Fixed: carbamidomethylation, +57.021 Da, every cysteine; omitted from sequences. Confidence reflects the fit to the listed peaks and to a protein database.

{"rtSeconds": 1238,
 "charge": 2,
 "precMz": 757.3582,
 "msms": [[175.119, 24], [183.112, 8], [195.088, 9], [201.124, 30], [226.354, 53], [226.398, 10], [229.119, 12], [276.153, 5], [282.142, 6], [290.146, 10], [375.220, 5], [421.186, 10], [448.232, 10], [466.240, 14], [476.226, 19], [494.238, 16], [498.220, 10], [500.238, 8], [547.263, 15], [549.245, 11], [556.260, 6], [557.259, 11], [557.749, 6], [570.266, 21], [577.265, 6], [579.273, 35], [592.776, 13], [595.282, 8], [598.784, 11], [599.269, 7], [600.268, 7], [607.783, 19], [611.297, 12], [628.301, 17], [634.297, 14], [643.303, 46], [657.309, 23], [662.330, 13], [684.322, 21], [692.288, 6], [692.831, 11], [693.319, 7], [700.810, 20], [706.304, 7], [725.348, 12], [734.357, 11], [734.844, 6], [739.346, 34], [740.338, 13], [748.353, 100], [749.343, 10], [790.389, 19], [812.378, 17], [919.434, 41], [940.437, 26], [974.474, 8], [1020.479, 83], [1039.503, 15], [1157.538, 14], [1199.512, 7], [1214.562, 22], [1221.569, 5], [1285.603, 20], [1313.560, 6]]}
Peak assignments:
| m/z | ion |
|---|---|
| 175.119 | y1 |
| 183.112 | b2-18 |
| 201.124 | b2 |
| 290.146 | y2 |
| 476.226 | y3 |
| 547.263 | y4 |
| 556.260 | b5-18 |
| 600.268 | y9^2 |
| 684.322 | y5 |
| 692.288 | y11-17^2 |
| 700.810 | y11^2 |
| 748.353 | p-18^2 |
| 812.378 | y6 |
| 940.437 | y7 |
| 1020.479 | b9-18 |
| 1039.503 | y8 |
What it could be: {"ISNCVQQHAWDR": 0.90}
PTMs: only the fixed ones; Calculated monoisotopic mass: 1512.6892 Da; Precursor error: +8.4 ppm; Intensity explained: 37%; Protein match: Dedicator of cytokinesis protein 5 (DOCK5, Q9H7D0); Position in protein: 1529-1540; Protein's organism: Homo sapiens; Precursor neutral mass: 1512.702 Da; Stretches of unproven order: none

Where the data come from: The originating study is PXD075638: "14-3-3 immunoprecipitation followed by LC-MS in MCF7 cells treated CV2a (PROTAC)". The sample comes from Homo sapiens. Proteins were cut into peptides with trypsin. Instrument: Orbitrap Exploris 480, HCD.